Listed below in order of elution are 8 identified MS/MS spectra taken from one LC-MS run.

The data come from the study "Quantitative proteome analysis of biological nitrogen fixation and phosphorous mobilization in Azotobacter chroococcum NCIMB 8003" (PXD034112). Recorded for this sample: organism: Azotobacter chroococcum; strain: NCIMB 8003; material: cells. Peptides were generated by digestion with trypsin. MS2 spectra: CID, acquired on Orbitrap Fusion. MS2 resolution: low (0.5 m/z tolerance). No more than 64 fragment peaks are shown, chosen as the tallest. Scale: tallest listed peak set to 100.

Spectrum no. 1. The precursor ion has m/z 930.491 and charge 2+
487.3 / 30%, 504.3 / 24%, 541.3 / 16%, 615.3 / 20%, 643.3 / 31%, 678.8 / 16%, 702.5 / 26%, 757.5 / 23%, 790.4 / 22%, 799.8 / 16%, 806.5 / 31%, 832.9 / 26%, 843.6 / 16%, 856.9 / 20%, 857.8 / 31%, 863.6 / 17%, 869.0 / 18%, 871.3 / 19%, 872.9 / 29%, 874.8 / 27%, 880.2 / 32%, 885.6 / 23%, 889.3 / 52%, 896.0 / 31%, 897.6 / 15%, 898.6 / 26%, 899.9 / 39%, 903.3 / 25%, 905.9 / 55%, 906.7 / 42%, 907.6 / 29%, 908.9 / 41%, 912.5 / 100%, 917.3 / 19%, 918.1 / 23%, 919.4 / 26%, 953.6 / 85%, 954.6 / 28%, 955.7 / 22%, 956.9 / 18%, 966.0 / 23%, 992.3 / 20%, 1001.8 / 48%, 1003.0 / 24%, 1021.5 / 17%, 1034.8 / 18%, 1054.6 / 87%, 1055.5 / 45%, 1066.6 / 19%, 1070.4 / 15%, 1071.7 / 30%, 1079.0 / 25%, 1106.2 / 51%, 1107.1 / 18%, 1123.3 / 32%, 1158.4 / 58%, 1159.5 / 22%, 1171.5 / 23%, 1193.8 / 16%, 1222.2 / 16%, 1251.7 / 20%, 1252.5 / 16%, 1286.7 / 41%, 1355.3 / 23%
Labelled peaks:
| m/z | ion |
|---|---|
| 487.3 | y4 |
| 615.3 | y5 +Q |
| 953.6 | y8 +PQL |
| 1054.6 | y9 +T |
| 1286.7 | y11 +TM |
| 806.5 | b7 |
| 954.6 | y8 iso1 |
| 1055.5 | y9 iso1 |
Assignment: M[Oxidation]GQQLTMTPQLQQAIR
ID confidence: 85%
Other candidates: something else - 15%
Matched intensity: 19% | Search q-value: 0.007

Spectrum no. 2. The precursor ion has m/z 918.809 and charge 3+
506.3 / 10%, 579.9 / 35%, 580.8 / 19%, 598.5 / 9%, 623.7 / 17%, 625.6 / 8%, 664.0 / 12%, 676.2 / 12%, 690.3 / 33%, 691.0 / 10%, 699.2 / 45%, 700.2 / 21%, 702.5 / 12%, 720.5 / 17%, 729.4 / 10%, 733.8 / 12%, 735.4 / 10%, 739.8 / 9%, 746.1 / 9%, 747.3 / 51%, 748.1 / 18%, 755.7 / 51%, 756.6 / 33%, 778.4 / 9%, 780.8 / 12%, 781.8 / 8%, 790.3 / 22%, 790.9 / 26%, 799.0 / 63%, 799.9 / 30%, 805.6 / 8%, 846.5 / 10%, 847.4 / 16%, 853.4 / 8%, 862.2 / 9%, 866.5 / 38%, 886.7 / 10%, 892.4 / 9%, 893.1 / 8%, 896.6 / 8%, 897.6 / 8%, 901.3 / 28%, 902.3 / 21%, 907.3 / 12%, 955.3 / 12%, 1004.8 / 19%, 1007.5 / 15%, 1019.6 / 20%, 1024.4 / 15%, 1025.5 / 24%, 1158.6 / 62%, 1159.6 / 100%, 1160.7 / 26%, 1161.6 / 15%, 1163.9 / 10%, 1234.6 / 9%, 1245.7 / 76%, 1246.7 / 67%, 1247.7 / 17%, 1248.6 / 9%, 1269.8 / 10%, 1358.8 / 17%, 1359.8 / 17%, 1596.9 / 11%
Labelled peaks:
| m/z | ion |
|---|---|
| 747.3 | y7 |
| 846.5 | y8 +V |
| 1158.6 | y11 +PSQ |
| 579.9 | y11^2 |
| 1245.7 | y12 +S |
| 1358.8 | y13 +L |
| 1024.4 | b10 |
| 625.6 | b12^2 +PQ |
| 699.2 | b13^2 +F |
| 755.7 | b14^2 +L |
| 1596.9 | b15 +S |
| 799.0 | b15^2 |
| 847.4 | b16^2 +P |
| 955.3 | b18^2 +SQ |
| 1004.8 | b19^2 +V |
| 729.4 | y7-H2O |
| 892.4 | b9-H2O |
| 1007.5 | b10-NH3 |
| 748.1 | y7 iso1 |
| 1246.7 | y12 iso1 |
| 1359.8 | y13 iso1 |
Assignment: EIAMHVAASNPQFLSPSQVSEEAIAK
ID confidence: 90%
Matched intensity: 45% | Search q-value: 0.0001

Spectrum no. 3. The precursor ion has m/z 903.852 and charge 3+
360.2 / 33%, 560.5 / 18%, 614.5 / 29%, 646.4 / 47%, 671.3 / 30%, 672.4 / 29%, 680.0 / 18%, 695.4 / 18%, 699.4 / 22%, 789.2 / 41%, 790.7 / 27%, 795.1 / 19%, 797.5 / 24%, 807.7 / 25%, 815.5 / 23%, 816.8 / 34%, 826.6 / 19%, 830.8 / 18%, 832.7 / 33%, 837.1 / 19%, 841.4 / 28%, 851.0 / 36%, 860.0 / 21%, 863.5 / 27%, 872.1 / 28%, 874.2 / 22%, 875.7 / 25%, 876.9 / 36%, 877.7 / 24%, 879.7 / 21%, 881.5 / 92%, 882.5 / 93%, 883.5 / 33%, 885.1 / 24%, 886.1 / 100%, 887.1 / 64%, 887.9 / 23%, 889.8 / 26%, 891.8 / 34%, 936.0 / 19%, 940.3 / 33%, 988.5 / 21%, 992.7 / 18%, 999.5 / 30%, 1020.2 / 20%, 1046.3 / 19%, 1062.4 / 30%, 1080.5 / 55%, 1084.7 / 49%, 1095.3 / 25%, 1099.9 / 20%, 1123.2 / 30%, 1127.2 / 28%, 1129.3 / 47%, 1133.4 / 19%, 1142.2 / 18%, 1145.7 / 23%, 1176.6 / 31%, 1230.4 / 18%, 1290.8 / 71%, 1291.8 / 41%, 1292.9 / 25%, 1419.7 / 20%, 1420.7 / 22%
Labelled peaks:
| m/z | ion |
|---|---|
| 360.2 | y3 +QGR |
| 671.3 | y6 +PVD |
| 881.5 | y8 +PL |
| 1080.5 | y10 +AQ |
| 1290.8 | y12 +PI |
| 999.5 | y18^2 |
| 832.7 | y23^3 |
| 841.4 | b8 |
| 940.3 | b9 +V |
| 1419.7 | b13 |
| 815.5 | b15^2 +PI |
| 851.0 | b16^2 +A |
| 1020.2 | b19^2 +QPL |
| 863.5 | y8-H2O |
| 695.4 | b7-H2O |
| 646.4 | b12^2 or y12^2 |
Assignment: TLEQAGLKVGFFKPIAQPLPVDQGR
ID confidence: 90%
Matched intensity: 30% | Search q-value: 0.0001

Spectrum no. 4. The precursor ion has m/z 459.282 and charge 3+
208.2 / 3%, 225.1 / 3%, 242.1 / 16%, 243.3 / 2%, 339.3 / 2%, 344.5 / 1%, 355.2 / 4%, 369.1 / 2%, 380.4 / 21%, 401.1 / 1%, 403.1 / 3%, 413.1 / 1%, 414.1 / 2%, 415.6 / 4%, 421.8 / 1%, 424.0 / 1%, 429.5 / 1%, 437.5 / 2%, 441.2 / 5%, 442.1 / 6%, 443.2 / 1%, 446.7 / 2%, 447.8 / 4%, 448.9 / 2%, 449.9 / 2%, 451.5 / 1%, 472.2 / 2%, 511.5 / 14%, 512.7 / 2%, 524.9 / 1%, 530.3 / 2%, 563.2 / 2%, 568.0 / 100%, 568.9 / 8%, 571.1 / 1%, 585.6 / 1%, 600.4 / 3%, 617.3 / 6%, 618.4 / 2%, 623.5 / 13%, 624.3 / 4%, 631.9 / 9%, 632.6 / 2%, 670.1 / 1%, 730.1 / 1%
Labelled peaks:
| m/z | ion |
|---|---|
| 380.4 | y6^2 |
| 511.5 | y8^2 +FD |
| 568.0 | y9^2 +I |
| 631.9 | y10^2 +Q |
| 242.1 | b2 +LQ |
| 355.2 | b3 +I |
| 617.3 | b5 +FD |
| 225.1 | b2-NH3 |
| 618.4 | b5 iso1 |
Assignment: LQIFDPVKFIR
ID confidence: 99%
Matched intensity: 66% | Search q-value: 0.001

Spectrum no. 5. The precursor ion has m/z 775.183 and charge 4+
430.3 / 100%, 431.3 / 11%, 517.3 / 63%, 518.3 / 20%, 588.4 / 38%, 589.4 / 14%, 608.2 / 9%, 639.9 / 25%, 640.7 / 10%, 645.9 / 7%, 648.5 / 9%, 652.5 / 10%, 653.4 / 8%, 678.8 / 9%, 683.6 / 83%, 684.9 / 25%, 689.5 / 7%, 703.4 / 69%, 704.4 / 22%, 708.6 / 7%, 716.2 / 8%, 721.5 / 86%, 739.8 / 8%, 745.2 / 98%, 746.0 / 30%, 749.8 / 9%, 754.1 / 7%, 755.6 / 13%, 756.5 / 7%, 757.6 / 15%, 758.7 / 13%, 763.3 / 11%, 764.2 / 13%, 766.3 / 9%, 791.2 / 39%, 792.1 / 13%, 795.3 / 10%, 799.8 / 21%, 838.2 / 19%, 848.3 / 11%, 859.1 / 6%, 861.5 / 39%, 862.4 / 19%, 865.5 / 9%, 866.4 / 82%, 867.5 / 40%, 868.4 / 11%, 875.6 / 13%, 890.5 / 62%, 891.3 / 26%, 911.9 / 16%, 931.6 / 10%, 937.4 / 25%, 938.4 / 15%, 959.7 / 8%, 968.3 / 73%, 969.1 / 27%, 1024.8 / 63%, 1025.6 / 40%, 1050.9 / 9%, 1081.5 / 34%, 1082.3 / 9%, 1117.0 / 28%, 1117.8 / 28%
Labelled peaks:
| m/z | ion |
|---|---|
| 430.3 | y4 |
| 517.3 | y5 +S |
| 588.4 | y6 +A |
| 703.4 | y7 +D |
| 866.4 | y8 +Y |
| 937.4 | y9 +A |
| 865.5 | b9 |
| 755.6 | b14^2 |
| 791.2 | b15^2 +A |
| 911.9 | b18^2 +PGS |
| 968.3 | b19^2 +L |
| 645.9 | b19^3 |
| 1024.8 | b20^2 +L |
| 683.6 | b20^3 |
| 1081.5 | b21^2 +L |
| 861.5 | b25^3 |
| 890.5 | b26^3 +S |
| 859.1 | b17-H2O^2 |
| 745.2 | y21^3 or b22^3 |
| 1117.0 | b22^2 or y21^2 |
| 431.3 | y4 iso1 |
| 518.3 | y5 iso1 |
| 589.4 | y6 iso1 |
| 704.4 | y7 iso1 |
| 867.5 | y8 iso1 |
| 938.4 | y9 iso1 |
Assignment: ALAKPTLVAPDEFRAPGSLLLAYDASPSAR
ID confidence: 90%
Matched intensity: 64% | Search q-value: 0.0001

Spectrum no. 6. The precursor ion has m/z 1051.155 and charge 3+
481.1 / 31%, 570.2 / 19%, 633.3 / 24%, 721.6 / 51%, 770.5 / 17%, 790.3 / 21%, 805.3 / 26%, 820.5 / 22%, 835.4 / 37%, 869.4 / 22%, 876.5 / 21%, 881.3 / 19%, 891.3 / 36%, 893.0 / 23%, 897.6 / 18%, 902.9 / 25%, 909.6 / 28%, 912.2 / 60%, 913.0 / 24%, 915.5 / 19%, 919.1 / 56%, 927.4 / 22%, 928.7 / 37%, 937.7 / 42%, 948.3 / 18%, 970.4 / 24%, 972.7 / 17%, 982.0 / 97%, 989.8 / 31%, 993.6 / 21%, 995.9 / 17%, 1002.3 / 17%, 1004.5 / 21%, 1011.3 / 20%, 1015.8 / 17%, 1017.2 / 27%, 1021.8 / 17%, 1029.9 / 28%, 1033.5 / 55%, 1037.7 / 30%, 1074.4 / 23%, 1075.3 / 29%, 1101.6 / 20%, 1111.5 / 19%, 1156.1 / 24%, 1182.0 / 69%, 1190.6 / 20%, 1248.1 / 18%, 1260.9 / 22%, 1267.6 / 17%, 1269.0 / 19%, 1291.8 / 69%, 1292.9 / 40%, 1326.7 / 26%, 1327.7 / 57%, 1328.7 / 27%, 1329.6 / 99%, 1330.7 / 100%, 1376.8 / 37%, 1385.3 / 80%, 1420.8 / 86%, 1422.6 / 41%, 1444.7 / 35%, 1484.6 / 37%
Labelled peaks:
| m/z | ion |
|---|---|
| 897.6 | y7 |
| 1101.6 | y9 +FG |
| 1329.6 | y11 +PM |
| 1444.7 | y12 +D |
| 1074.4 | y18^2 |
| 1182.0 | y20^2 +DV |
| 1291.8 | y22^2 +GY |
| 1484.6 | y26^2 |
| 570.2 | b6 |
| 790.3 | b8 +GY |
| 1004.5 | b10 +DV |
| 1190.6 | b12 +AD |
| 805.3 | b15^2 +YRV |
| 912.2 | b17^2 +VD |
| 972.7 | y16-H2O^2 |
| 902.9 | b17-H2O^2 |
| 1017.2 | b19-H2O^2 |
| 1330.7 | y11 iso1 |
Assignment: SPQADAGYDVADYRVVDPMFGSTEEFER
ID confidence: 90%
Matched intensity: 33% | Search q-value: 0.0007

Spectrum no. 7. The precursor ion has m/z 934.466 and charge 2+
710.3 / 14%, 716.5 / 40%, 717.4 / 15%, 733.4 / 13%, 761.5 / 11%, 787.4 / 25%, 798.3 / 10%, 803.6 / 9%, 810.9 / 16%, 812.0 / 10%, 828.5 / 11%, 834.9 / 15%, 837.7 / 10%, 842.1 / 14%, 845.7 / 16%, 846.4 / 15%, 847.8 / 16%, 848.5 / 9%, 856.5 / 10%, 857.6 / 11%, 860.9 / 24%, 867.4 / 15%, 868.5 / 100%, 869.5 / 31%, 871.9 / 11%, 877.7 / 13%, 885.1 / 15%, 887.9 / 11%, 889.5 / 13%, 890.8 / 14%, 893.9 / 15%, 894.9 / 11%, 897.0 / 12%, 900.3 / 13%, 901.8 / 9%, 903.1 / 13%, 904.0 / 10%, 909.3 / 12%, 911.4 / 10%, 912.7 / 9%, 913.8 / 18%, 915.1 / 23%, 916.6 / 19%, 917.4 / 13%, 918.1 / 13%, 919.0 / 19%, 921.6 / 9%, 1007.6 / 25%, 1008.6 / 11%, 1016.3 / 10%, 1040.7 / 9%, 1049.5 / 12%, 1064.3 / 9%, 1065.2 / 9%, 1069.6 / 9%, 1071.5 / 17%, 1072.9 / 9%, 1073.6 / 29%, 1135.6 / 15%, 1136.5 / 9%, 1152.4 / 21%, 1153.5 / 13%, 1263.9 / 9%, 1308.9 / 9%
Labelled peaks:
| m/z | ion |
|---|---|
| 716.5 | y6 |
| 787.4 | y7 +A |
| 1007.6 | y9 +GY |
| 1135.6 | y10 +Q |
| 733.4 | b8 |
| 1152.4 | b12 |
| 717.4 | y6 iso1 |
| 1008.6 | y9 iso1 |
| 1136.5 | y10 iso1 |
| 1153.5 | b12 iso1 |
Assignment: SGFDAAALQGYAPEFAPR
ID confidence: 90%
Matched intensity: 19% | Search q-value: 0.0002

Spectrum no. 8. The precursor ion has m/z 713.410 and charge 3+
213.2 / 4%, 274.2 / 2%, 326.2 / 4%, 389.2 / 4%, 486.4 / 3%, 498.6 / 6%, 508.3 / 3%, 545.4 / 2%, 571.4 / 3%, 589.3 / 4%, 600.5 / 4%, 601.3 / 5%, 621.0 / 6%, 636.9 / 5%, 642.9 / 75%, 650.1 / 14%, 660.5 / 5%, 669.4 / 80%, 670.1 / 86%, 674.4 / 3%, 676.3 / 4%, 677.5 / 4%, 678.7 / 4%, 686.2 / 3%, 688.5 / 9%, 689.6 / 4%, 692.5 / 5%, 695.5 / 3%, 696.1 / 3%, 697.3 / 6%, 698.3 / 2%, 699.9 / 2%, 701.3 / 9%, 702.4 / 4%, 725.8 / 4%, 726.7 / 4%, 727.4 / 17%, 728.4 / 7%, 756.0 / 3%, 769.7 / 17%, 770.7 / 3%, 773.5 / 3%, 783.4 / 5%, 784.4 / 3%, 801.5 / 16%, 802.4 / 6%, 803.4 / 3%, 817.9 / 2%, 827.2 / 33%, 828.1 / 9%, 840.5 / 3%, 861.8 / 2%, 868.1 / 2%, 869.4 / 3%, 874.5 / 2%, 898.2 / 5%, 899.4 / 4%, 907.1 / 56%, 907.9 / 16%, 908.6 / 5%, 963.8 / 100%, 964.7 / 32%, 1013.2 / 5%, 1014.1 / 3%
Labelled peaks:
| m/z | ion |
|---|---|
| 727.4 | y7 |
| 840.5 | y8 +L |
| 621.0 | y11^2 +PFR |
| 669.4 | y12^2 +P |
| 769.7 | y14^2 +SL |
| 827.2 | y15^2 +D |
| 907.1 | y16^2 +C[Carbamidomethyl] |
| 963.8 | y17^2 +I |
| 642.9 | y17^3 |
| 1013.2 | y18^2 +V |
| 213.2 | b2 +IV |
| 326.2 | b3 +I |
| 486.4 | b4 +C[Carbamidomethyl] |
| 601.3 | b5 +D |
| 688.5 | b6 +S |
| 801.5 | b7 +L |
| 650.1 | b11^2 |
| 783.4 | b7-H2O |
| 689.6 | b6 iso1 |
| 728.4 | y7 iso1 |
| 802.4 | b7 iso1 |
Assignment: IVIC[Carbamidomethyl]DSLPPFRLPAELAAR
ID confidence: 99%
Matched intensity: 62% | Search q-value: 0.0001